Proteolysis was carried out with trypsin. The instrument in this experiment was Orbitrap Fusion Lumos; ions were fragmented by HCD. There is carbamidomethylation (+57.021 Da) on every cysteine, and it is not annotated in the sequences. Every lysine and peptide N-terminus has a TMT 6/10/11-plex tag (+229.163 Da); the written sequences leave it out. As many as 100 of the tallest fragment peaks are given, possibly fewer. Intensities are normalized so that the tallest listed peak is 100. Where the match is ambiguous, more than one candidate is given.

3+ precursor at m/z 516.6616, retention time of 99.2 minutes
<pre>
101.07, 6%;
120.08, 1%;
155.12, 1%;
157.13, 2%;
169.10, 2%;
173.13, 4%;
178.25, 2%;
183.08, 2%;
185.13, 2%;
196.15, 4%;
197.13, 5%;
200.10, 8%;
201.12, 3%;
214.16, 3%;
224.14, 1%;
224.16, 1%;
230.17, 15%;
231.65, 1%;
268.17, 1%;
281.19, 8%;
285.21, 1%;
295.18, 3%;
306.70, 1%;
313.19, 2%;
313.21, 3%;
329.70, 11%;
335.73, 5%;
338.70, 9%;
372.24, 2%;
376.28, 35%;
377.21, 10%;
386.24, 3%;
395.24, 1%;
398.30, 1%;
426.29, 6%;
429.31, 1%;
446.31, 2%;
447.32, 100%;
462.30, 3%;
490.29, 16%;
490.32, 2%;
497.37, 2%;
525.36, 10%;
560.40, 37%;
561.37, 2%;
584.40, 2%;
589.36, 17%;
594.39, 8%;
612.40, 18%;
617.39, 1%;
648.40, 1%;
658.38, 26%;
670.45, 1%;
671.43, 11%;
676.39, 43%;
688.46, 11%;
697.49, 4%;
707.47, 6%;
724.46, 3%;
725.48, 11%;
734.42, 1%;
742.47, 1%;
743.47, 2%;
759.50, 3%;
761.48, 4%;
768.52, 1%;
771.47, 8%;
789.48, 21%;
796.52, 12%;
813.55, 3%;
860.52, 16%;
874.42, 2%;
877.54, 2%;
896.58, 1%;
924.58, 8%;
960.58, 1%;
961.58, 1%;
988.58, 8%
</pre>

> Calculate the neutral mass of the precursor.
Computed: 1546.963 Da. Method: (m/z − 1.00728) × 3.

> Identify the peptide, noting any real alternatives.
  M(ox)LVSLAQIAK | 99%

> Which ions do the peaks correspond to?
immonium Q at 101.07; int. LA-CO at 157.13; int. SL-CO at 173.13; int. LA at 185.13; int. AQ at 200.10; int. SL at 201.12; y2^2 at 224.16; tag ion at 230.17; int. LAQ at 313.19; y1 at 376.28; b1 at 377.21; b2-CH4SO at 426.29; y2-H2O at 429.31; y2 at 447.32; a2 at 462.30; b2 at 490.29; b3-CH4SO at 525.36; y3 at 560.40; a3 at 561.37; b3 at 589.36; b4-CH4SO at 612.40; a4 at 648.40; b4-H2O at 658.38; y4-H2O at 670.45; y4-NH3 at 671.43; b4 at 676.39; y4 at 688.46; b5-CH4SO at 725.48; y5-NH3 at 742.47; y5 at 759.50; a5 at 761.48; b5-H2O at 771.47; b5 at 789.48; b6-CH4SO at 796.52; b6 at 860.52; b7-CH4SO at 924.58; a7 at 960.58; a7 13C at 961.58; b7 at 988.58

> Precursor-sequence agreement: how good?
The m/z should be 516.6580 in theory, so the error is +6.9 ppm.

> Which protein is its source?
Transcriptional regulator, AbrB family (Dhaf_0598, B8FV18), residues 11 to 20.